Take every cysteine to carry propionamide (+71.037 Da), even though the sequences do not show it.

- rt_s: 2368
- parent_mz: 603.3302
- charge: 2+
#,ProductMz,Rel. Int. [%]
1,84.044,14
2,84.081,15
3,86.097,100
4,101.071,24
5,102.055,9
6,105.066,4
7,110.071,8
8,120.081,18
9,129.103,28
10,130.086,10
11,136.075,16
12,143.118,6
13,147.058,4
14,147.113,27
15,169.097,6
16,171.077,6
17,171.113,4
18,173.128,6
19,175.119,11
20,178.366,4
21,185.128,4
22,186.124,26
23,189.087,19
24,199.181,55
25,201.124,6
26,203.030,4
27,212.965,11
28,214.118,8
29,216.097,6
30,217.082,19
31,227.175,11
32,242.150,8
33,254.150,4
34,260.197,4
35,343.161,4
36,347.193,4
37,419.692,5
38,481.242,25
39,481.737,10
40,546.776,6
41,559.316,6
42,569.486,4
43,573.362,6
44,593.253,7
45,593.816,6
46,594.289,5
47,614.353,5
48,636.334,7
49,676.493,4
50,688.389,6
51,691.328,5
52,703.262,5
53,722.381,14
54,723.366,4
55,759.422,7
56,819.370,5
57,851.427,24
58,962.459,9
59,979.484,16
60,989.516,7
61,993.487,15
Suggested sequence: LLQEYNNALK
P(correct): 99%
Alternatives: none in contention
Monoisotopic mass: 1204.6452 Da; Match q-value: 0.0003; Source protein: Optineurin (OPTN, Q3ZC32); Position in protein: 390-399; Protein's organism: Bos taurus; Neutral mass: 1204.646 Da; Residues the ladder does not order: N6-A8
Peak labels:
147.113	y1
260.197	y2
559.316	y5
722.381	y6
851.427	y7
979.484	y8
227.175	b2
129.103	y1-18
130.086	y1-17
962.459	y8-17
481.242	y8-18^2
481.737	y8-17^2
199.181	a2
185.128	int(AL)
242.150	int(LQ)
84.044	immonium E-18
84.081	immonium K-17
86.097	immonium L/I
101.071	immonium Q
102.055	immonium E
136.075	immonium Y

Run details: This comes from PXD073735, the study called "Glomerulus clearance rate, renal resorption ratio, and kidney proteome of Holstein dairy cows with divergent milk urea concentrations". The specimen is from Bos taurus. Protein cleavage by trypsin. These spectra were measured on Q Exactive HF.